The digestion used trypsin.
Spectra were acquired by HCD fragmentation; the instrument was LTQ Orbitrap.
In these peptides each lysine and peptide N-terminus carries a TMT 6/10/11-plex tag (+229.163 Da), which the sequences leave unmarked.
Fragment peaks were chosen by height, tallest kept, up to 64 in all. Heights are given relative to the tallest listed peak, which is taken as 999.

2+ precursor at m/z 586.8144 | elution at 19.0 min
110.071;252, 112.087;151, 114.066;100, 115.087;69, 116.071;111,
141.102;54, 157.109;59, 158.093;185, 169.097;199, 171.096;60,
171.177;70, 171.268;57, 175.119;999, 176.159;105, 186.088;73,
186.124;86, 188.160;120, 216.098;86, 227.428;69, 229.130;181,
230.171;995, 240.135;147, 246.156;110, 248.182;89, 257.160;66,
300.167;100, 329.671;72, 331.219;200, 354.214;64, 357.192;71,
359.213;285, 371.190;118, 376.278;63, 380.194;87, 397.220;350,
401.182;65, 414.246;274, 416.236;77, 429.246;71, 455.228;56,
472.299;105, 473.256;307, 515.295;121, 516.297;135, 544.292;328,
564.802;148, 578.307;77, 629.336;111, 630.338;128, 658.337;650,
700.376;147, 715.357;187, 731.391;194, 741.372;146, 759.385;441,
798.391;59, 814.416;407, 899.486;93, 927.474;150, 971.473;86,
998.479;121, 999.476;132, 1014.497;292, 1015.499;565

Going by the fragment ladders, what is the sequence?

Precursor neutral mass is 1171.614 Da (m/z 586.8144, charge state 2+).

y series, C-terminal residue first, counted from water plus a proton (19.018):
y1 175.119: +156.101 = R
y2 246.156: +71.037 = A
y4 414.246: +168.090 = a gap that fits A + P (order open)
y5 515.295: +101.049 = T
y6 629.336: +114.041 = N
y7 700.376: +71.040 = A
y8 814.416: +114.040 = N
The last y ion falls 358.21 short of MH+, which corresponds to E with the terminal +229.16

b fragments, read from the N-terminus, starting with one proton (1.007):
b1 359.213: +358.206 = E with the terminal +229.16
b2 473.256: +114.043 = N
b3 544.292: +71.036 = A
b4 658.337: +114.045 = N
b5 759.385: +101.048 = T
b7 927.474: +168.089 = a gap that fits A + P (order open)
Taking water and the last b ion from MH+ leaves 227.14 = a gap that fits A + R, or L/I + N, or Q + V (order open)

Together the steps give ENANT[168.089 Da]AR, with each open stretch written as its mass.

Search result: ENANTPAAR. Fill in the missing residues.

Gap 168.089 -> PA (168.090)
Its calculated mass is 1171.615 Da, and the precursor gives 1171.614.

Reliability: 99%
Peaks accounted for:
175.119: y1
230.171: cleaved tag
658.337: b4
759.385: b5
814.416: y8
397.220: y4-NH3
544.292: b3
473.256: b2
359.213: b1
414.246: y4
331.219: a1
169.097: int(PA)
731.391: a5
158.093: y1-NH3
229.130: y2-NH3
112.087: imm R-NH3
927.474: b7
240.135: int(PAA)
700.376: y7
741.372: b5-H2O
516.297: a3
630.338: a4
515.295: y5
629.336: y6
246.156: y2
300.167: y3-NH3
216.098: int(NT)
578.307: prec-NH3 2+
186.088: int(NA)
157.109: y1-H2O
141.102: int(PA-CO)